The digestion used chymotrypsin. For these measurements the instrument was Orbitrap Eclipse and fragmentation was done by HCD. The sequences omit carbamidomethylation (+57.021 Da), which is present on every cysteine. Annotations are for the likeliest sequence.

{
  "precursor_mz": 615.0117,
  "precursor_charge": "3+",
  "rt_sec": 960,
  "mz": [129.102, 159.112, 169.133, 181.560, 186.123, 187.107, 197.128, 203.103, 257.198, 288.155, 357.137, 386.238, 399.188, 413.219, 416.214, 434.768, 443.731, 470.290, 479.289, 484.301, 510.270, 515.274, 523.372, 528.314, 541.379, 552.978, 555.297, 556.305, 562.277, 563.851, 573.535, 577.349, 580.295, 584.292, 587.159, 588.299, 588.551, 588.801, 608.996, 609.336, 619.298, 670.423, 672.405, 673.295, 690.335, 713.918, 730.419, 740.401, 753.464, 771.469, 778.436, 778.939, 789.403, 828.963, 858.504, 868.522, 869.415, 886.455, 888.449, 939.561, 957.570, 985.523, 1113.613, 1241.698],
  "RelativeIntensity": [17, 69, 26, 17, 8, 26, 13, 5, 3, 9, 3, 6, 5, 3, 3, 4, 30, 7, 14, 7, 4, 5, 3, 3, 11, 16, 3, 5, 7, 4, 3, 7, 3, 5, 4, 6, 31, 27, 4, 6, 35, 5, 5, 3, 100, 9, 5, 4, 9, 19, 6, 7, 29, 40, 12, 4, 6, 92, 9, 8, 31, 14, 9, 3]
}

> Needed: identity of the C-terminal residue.
Glutamine [Q].

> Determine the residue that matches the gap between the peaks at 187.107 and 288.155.
Peak-to-peak difference 101.048; matches threonine (T), residue mass 101.048.

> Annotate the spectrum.
562.28 (y4); 619.30 (y5); 690.34 (y6); 789.40 (y7); 886.46 (y8); 443.73 (y8++); 985.52 (y9); 1113.61 (y10); 713.92 (y13++); 778.44 (y14++); 828.96 (y15++); 552.98 (y15+++); 187.11 (b2); 288.16 (b3); 858.50 (b8); 957.57 (b9); 479.29 (b9++); 577.35 (b11++); 399.19 (b4-H2O); 939.56 (b9-H2O); 159.11 (a2); 609.34 (precursor-NH3+++); 169.13 (int. VP-CO); 186.12 (int. GK); 197.13 (int. VP); 257.20 (int. KK); 416.21 (int. TEGK); 778.94 (y14++ M+1)

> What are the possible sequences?
SVTEGKKKVPVAGCRVQ
Estimated confidence: 99%